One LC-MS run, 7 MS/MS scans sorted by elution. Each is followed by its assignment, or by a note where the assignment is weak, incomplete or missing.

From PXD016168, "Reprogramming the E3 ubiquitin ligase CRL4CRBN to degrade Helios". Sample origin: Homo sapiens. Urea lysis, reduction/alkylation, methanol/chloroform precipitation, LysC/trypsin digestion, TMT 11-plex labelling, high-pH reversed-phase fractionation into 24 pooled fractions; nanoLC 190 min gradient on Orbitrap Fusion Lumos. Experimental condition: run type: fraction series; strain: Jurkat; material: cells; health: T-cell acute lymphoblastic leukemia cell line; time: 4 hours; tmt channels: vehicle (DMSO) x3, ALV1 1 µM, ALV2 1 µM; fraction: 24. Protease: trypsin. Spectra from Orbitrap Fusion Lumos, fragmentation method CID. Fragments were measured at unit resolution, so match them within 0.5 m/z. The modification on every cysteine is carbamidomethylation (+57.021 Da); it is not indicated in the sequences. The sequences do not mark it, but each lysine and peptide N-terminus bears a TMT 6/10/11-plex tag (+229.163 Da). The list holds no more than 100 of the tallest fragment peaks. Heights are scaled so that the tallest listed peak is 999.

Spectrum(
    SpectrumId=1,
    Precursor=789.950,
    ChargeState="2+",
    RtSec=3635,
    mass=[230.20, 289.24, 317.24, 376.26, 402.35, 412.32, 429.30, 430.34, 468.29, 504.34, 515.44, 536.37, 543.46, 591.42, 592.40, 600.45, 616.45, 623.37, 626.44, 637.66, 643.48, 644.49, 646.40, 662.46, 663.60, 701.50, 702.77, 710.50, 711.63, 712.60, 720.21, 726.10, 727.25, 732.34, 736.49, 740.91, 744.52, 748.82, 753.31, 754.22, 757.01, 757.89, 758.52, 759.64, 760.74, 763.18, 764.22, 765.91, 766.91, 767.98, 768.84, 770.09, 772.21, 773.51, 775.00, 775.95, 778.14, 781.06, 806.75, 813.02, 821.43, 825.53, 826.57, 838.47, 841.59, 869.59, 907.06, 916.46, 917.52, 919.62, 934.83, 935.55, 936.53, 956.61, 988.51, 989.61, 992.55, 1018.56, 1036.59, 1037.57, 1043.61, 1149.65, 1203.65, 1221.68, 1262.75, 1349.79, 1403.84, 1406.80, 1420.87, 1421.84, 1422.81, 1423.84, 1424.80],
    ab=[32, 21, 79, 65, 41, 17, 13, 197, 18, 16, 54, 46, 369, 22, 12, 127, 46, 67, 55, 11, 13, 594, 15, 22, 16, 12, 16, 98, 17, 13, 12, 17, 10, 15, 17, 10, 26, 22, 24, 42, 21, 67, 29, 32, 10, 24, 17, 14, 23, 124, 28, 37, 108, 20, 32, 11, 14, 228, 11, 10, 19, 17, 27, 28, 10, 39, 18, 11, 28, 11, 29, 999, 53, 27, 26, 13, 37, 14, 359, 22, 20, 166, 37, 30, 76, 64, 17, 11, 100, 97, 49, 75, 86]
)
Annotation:
376.26: y1 +K
536.37: y2 +C
623.37: y3 +S
710.50: y4 +S
838.47: y5 +Q
935.55: y6 +P
1036.59: y7 +T
1149.65: y8 +L
1262.75: y9 +L
317.24: b1 +S
430.34: b2 +L
543.46: b3 +L
644.49: b4 +T
869.59: b6 +PQ
956.61: b7 +S
1203.65: b9 +SC
917.52: y6-H2O
626.44: b4-H2O
289.24: a1
402.35: a2
515.44: a3
616.45: a4
781.06: precursor-H2O++
711.63: y4 M+1
936.53: y6 M+1
1037.57: y7 M+1
Possible sequences:
1) SLLTPQSSCK: 99%
Modified residues: only the fixed ones
Formula: C62[13C]8H121N15[15N]2O21S
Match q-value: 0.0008
Neutral mass: 1577.885 Da

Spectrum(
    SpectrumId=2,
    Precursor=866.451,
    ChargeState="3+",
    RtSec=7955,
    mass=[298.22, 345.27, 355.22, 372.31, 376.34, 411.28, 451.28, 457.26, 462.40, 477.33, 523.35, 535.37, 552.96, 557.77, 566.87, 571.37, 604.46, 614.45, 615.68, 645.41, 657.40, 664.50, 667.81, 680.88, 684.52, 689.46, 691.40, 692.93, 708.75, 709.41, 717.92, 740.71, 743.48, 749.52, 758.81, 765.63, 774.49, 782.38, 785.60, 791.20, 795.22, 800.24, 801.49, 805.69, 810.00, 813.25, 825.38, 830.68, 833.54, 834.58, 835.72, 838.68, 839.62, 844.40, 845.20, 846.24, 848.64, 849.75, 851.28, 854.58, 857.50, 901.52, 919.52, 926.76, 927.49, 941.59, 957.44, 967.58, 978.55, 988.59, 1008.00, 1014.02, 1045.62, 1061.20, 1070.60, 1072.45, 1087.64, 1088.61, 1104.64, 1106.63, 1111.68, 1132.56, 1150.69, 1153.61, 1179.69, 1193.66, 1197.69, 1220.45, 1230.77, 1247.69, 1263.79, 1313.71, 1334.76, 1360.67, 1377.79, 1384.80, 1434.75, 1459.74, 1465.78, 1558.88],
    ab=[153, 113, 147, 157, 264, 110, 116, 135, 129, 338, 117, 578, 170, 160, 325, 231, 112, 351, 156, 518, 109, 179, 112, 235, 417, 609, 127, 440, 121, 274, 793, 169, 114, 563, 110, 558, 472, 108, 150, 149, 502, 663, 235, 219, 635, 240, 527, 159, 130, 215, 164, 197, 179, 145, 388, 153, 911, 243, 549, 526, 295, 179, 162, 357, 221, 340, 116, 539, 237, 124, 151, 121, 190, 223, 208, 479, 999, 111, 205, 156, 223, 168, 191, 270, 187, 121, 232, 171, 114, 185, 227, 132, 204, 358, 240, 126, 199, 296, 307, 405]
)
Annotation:
376.34: y1 +K
477.33: y2 +T
614.45: y3 +H
743.48: y4 +E
372.31: y4++
800.24: y5 +G
901.52: y6 +T
988.59: y7 +S
1045.62: y8 +G
523.35: y8++
1132.56: y9 +S
1247.69: y10 +D
1334.76: y11 +S
667.81: y11++
957.44: y16++
1014.02: y17++ +L
1070.60: y18++ +L
345.27: b1 +D
571.37: b3 +LL
684.52: b4 +L
785.60: b5 +T
1150.69: b8 +S[Formyl]SY
1263.79: b9 +L
1465.78: b11 +SD
805.69: b13++ +SG
1061.20: b18++
1111.68: b19++ +T
566.87: y14+++ or y9++
Possible sequences:
1) DLLLTS[Formyl]SYLSDSGSTGEHTK: 35%
2) DLLLTSS[Formyl]YLSDSGSTGEHTK: 30%
3) DLLLT[Formyl]SSYLSDSGSTGEHTK: 20%
Localization is not certain.
Neutral mass: 2596.331 Da

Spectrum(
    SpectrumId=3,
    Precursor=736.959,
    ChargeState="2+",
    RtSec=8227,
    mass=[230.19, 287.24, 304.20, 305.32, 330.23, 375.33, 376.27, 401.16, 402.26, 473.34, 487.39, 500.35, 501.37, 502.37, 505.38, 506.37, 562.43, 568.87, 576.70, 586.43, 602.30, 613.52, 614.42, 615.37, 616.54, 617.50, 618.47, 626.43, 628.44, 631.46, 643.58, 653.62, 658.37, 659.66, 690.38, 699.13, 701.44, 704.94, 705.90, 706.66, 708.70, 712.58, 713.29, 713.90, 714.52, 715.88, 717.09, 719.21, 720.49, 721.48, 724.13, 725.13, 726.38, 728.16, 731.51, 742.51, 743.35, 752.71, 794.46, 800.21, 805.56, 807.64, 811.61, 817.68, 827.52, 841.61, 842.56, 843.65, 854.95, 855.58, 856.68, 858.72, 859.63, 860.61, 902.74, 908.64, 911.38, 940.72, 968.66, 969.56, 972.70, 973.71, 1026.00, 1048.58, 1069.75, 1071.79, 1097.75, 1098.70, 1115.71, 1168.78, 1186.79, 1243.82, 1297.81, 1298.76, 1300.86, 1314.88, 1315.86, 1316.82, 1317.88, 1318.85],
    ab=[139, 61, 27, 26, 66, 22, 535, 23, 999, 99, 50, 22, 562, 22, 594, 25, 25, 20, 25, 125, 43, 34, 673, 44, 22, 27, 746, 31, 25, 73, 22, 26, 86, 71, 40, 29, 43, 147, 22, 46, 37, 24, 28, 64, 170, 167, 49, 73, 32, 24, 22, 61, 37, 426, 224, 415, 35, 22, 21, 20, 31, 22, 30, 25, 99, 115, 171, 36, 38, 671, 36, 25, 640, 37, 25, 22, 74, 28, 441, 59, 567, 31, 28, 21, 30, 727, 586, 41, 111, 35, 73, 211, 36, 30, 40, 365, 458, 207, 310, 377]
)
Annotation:
376.27: y1 +K
505.38: y2 +E
618.47: y3 +I
731.51: y4 +I
859.63: y5 +Q
972.70: y6 +I
1071.79: y7 +V
1186.79: y8 +D
287.24: b1 +G
402.26: b2 +D
501.37: b3 +V
614.42: b4 +I
742.51: b5 +Q
855.58: b6 +I
968.66: b7 +I
1097.75: b8 +E
841.61: y5-H2O
842.56: y5-NH3
1168.78: y8-H2O
473.34: a3
586.43: a4
827.52: a6
1069.75: a8
714.52: y4-NH3 or a5
728.16: precursor-H2O++
502.37: b3 M+1
506.37: y2 M+1
615.37: b4 M+1
743.35: b5 M+1
843.65: y5-NH3 M+1
856.68: b6 M+1
860.61: y5 M+1
969.56: b7 M+1
973.71: y6 M+1
1098.70: b8 M+1
Possible sequences:
1) GDVIQIIEK: 99%
Modified residues: only the fixed ones
Formula: C61[13C]8H119N13[15N]2O19
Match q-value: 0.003
Neutral mass: 1471.903 Da

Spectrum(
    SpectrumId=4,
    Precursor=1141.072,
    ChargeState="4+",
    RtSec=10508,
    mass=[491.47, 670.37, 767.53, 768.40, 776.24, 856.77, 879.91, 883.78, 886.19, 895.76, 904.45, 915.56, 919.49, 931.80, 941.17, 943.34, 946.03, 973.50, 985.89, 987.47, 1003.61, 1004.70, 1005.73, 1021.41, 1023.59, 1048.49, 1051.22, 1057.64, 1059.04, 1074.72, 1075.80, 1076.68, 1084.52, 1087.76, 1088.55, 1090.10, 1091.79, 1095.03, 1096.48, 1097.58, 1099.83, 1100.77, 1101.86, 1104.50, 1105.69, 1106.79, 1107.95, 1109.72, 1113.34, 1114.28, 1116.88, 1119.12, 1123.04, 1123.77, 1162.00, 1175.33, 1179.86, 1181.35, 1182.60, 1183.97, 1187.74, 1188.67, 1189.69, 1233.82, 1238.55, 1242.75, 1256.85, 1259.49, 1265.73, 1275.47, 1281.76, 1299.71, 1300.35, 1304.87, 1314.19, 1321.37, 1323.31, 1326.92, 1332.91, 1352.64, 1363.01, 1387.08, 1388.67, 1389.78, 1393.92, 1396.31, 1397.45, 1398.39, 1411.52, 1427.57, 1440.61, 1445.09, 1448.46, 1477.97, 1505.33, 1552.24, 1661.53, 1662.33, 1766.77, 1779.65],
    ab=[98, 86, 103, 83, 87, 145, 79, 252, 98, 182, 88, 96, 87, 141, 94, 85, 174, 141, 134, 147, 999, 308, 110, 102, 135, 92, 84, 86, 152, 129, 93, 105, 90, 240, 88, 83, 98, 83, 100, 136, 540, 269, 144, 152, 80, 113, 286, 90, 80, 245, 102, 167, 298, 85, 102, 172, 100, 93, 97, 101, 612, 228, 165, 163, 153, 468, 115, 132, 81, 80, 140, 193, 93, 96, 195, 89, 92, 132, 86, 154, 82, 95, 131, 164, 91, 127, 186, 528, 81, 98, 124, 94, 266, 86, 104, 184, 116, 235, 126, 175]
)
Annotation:
491.47: y2 +DK
767.53: y4 +YL
895.76: y5 +Q
1023.59: y6 +Q
1281.76: y8 +EE
856.77: y13++
1242.75: y21++
1299.71: y22++ +N
1448.46: y25++ +TPV
1505.33: y26++ +N
1779.65: y32++
1003.61: b7
1187.74: b9 +PS
1087.76: b19++
1004.70: b7 M+1
1188.67: b9 M+1
Possible sequences:
1) TPQNFSVPSPGPLNTPVNPSSVM[Oxidation]SPAGSSQAEEQQYLDK isolated at M+1: 95%
Modified residues: oxidation on M23
Formula: C192[13C]8H313N49[15N]2O68S
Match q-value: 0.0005
Neutral mass: 4560.259 Da (M+1 peak)

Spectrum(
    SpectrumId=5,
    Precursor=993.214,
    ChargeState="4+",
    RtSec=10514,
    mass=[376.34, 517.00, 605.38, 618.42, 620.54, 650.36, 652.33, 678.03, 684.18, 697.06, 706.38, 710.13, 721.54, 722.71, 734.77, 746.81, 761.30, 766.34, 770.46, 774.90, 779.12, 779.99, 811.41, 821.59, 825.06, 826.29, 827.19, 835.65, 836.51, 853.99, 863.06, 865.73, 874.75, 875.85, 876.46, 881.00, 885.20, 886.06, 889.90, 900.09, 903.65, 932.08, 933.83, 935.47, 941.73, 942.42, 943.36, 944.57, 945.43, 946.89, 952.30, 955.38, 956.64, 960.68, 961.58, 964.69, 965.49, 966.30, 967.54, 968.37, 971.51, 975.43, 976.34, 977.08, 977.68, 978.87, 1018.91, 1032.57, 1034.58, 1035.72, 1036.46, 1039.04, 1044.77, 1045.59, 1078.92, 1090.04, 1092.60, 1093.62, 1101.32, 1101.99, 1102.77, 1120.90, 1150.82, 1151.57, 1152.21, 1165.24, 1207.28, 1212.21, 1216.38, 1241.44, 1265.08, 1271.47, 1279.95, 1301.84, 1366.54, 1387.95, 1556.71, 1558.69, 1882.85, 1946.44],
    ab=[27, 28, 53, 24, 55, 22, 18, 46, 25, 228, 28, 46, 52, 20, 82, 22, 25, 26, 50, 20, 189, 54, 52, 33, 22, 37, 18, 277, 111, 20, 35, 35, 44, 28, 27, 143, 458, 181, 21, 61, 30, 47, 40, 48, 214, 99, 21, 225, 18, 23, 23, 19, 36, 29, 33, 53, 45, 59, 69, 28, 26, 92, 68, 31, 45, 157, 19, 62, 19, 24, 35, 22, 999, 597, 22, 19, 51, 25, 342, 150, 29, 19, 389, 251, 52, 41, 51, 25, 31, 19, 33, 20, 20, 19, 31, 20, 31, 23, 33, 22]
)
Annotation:
376.34: y1 +K
618.42: y3 +LE
1044.77: y16++
697.06: y16+++
1101.32: y17++ +I
734.77: y17+++
1150.82: y18++ +V
1207.28: y19++ +I
605.38: b3 +MMI
706.38: b4 +T
1092.60: b7 +EEQ
1556.71: b11
779.12: b11++
885.20: b13++ +IV
941.73: b14++ +I
835.65: b5 or b12++
1093.62: b7 M+1
Possible sequences:
1) MMITEEQM[Oxidation]DSDIVIPQDVTEDCGMAEHLEK isolated at M+1: 65%
2) MMITEEQM[Oxidation]DSDIVIPQ[Deamidated]DVTEDCGMAEHLEK: 10%
3) other: 25%
Either deamidation, or the instrument picked a heavier isotope.
Neutral mass: 3968.827 Da (M+1 peak)

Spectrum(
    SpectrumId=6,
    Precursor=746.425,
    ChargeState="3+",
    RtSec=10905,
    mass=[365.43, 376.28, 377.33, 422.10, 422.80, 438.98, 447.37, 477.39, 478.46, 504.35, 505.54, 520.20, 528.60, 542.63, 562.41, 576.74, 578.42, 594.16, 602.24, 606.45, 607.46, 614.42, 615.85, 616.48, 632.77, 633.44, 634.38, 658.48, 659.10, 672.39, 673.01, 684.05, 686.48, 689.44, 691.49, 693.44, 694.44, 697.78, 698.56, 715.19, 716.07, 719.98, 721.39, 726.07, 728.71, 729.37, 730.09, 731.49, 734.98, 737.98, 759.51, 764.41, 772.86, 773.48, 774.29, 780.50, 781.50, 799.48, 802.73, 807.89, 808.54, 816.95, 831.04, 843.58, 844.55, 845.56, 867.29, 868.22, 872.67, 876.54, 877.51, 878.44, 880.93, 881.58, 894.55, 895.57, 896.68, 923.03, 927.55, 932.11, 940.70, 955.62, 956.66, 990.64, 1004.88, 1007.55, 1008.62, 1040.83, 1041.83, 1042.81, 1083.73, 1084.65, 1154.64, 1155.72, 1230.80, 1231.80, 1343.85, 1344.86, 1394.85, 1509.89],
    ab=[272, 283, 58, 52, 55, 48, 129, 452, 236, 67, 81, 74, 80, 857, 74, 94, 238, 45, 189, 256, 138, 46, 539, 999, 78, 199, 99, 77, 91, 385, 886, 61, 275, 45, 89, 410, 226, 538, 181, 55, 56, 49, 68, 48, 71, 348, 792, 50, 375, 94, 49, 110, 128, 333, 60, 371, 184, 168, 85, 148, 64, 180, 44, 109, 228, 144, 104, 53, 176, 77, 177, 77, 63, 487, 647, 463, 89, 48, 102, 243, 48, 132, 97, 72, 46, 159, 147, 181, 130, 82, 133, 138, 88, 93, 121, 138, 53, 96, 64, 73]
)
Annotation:
376.28: y1 +K
477.39: y2 +T
606.45: y3 +E
693.44: y4 +S
780.50: y5 +S
894.55: y6 +N
1007.55: y7 +I
504.35: y7++
1154.64: y8 +F
614.42: b3 +RVE
365.43: b4++ +D
955.62: b6 +LL
1083.73: b7 +Q
542.63: b7++
1230.80: b8 +F
615.85: b8++
1343.85: b9 +I
672.39: b9++
772.86: b11++ +NS
876.54: y6-H2O
990.64: y7-NH3
689.44: y10-H2O++
729.37: b4 or b10++
377.33: y1 M+1
694.44: y4 M+1
781.50: y5 M+1
895.57: y6 M+1
956.66: b6 M+1
Possible sequences:
1) RVEDLLQFINSSETK: 99%
Modified residues: only the fixed ones
Formula: C93[13C]8H167N23[15N]2O31
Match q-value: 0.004
Neutral mass: 2236.253 Da

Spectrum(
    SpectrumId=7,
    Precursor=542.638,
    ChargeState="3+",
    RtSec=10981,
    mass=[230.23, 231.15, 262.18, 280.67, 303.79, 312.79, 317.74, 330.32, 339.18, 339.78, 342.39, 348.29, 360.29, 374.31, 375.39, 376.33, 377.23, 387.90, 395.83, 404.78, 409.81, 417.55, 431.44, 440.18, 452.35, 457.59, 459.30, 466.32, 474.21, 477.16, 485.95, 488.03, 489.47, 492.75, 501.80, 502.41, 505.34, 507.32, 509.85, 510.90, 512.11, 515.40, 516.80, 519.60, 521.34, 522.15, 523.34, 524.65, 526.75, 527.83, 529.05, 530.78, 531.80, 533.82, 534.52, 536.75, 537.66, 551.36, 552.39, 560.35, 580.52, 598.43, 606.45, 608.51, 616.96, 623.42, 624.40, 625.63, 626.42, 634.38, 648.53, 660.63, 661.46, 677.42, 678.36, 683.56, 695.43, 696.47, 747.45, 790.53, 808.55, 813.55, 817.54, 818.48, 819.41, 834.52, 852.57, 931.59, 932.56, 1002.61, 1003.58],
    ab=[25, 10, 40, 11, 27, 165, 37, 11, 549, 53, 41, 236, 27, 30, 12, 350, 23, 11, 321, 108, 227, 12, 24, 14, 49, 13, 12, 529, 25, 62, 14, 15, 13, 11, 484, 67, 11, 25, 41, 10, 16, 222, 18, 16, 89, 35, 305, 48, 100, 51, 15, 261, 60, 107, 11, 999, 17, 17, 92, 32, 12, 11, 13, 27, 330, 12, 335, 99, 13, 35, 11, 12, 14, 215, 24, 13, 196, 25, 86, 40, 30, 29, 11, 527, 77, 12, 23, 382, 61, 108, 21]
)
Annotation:
376.33: y1 +K
523.34: y2 +M[Oxidation]
262.18: y2++
624.40: y3 +T
312.79: y3++
695.43: y4 +A
348.29: y4++
808.55: y5 +I
404.78: y5++
634.38: b3 +AW[Dioxidation]D
747.45: b4 +I
818.48: b5 +A
409.81: b5++
931.59: b6 +I
466.32: b6++
1002.61: b7 +A
501.80: b7++
552.39: b8++ +T
677.42: y4-H2O
395.83: y5-H2O++
616.96: b9-H2O++
536.75: precursor-H2O+++
377.23: y1 M+1
678.36: y4-H2O M+1
696.47: y4 M+1
819.41: b5 M+1
932.56: b6 M+1
1003.58: b7 M+1
Possible sequences:
1) AW[Dioxidation]DIAIATM[Oxidation]K: 85%
2) other: 15%
Modified residues: dioxidation on W2 and oxidation on M9
Formula: C67[13C]8H122N14[15N]2O21S
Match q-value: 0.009
Neutral mass: 1624.892 Da